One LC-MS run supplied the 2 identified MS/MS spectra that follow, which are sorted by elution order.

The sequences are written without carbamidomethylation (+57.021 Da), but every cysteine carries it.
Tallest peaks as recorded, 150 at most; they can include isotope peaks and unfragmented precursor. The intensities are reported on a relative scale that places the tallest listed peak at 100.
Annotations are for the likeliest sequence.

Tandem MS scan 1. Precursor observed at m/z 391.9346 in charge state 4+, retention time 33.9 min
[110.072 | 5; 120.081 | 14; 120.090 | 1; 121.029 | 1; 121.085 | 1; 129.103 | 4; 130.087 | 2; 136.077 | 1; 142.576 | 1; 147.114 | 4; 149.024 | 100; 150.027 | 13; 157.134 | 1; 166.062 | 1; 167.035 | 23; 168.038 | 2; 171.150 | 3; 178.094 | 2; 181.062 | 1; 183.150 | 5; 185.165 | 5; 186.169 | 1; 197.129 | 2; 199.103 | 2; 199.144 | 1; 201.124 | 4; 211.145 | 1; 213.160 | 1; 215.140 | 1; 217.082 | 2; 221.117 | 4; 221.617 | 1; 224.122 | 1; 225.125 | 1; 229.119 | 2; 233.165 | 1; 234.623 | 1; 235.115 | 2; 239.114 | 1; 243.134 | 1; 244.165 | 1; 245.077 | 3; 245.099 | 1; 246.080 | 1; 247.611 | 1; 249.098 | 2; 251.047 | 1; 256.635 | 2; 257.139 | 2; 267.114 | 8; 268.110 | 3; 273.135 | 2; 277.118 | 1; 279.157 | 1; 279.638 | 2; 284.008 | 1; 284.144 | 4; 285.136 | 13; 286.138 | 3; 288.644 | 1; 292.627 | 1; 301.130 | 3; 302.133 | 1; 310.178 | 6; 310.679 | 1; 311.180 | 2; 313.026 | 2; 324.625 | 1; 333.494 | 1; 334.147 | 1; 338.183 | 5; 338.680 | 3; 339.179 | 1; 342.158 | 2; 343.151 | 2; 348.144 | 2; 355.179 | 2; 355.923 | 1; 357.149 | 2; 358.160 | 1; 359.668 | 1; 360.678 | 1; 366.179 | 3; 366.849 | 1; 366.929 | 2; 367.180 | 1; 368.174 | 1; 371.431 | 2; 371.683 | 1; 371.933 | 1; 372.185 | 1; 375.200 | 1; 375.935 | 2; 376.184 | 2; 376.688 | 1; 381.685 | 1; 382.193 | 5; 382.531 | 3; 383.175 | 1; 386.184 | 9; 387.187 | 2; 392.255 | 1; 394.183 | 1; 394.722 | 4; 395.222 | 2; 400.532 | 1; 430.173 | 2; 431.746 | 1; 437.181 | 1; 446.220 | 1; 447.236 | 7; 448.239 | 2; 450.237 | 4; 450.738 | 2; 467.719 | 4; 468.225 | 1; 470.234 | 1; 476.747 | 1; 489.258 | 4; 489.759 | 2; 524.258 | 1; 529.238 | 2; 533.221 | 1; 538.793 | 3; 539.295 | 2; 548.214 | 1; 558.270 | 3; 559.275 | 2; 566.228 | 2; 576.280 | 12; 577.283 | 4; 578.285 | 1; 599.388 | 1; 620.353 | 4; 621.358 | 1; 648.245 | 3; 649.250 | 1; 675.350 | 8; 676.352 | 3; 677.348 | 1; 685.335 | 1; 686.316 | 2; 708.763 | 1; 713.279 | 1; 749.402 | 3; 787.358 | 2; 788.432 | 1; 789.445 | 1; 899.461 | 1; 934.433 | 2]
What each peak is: 110.072: imm H, 120.081: imm F, 121.085: imm F isotope, 129.103: y1-H2O, 130.087: y1-NH3, 136.077: imm Y, 147.114: y1, 224.122: y3++, 267.114: b4++, 279.638: y4-H2O++, 285.136: b2, 286.138: b2 isotope, 288.644: y4++, 310.178: y2, 311.180: y2 isotope, 324.625: b5++, 338.183: y5++, 358.160: DEL internal, 366.179: VEH internal, 367.180: VEH internal isotope, 368.174: b3-H2O, 375.935: precursor-CH4SO++++, 376.184: precursor-CH4SO++++ isotope, 386.184: b3, 387.187: b3 isotope, 394.722: y6++, 395.222: y6++ isotope, 430.173: EHY internal, 447.236: y3, 448.239: y3 isotope, 450.237: y7-H2O++, 450.738: y7-H2O++ isotope, 533.221: b4, 558.270: y4-H2O, 559.275: y4-H2O isotope, 576.280: y4, 577.283: y4 isotope, 578.285: y4 2nd isotope, 648.245: b5, 649.250: b5 isotope, 675.350: y5, 676.352: y5 isotope, 788.432: y6, 899.461: y7-H2O
Suggested sequence: FHTM(ox)DELVEHYK, secure, 99%
Monoisotopic mass: 1563.7028 Da
Protein match: Cytoplasmic protein NCK2 (NCK2, O43639)
Taxon: Homo sapiens
Precursor neutral mass: 1563.709 Da

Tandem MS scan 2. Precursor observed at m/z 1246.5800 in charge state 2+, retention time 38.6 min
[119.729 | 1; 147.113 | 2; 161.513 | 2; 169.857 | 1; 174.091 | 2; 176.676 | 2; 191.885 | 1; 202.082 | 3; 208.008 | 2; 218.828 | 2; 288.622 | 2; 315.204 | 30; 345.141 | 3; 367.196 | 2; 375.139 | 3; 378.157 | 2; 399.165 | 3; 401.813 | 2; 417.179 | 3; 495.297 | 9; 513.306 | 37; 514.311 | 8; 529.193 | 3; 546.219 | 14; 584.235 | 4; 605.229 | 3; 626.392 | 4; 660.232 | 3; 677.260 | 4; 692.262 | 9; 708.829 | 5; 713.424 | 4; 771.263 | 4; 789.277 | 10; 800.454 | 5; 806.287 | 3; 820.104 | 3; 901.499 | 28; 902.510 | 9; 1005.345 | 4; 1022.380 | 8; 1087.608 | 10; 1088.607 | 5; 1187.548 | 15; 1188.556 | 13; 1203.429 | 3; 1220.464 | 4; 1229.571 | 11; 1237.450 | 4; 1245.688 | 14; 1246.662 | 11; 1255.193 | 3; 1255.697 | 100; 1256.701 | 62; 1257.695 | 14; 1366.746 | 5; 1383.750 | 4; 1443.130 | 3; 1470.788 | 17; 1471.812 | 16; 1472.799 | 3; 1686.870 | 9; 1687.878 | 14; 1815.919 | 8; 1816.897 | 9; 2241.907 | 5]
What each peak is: 147.113: y1, 174.091: a2, 202.082: b2, 315.204: y3, 345.141: TNE internal, 399.165: b4-H2O, 417.179: b4, 495.297: y5-H2O, 513.306: y5, 514.311: y5 isotope, 529.193: b5-NH3, 546.219: b5, 626.392: y6, 660.232: b6-NH3, 677.260: b6, 713.424: y7, 789.277: b7-NH3, 800.454: y8, 901.499: y9, 902.510: y9 isotope, 1005.345: b9-NH3, 1022.380: b9, 1087.608: y11, 1088.607: y11 isotope, 1255.697: y13, 1256.701: y13 isotope, 1257.695: y13 2nd isotope, 1366.746: y14-NH3, 1383.750: y14, 1470.788: y15, 1686.870: y17, 1687.878: y17 isotope, 1815.919: y18
Suggested sequence: NSTNEMESESQPASVTSSLPTPAK, secure, 99%
Monoisotopic mass: 2491.1384 Da
Protein match: NHS-like protein 1 (NHSL1, Q5SYE7)
Taxon: Homo sapiens
Precursor neutral mass: 2491.145 Da

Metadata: Taxon: Homo sapiens. Digested with trypsin. Frag. method: HCD.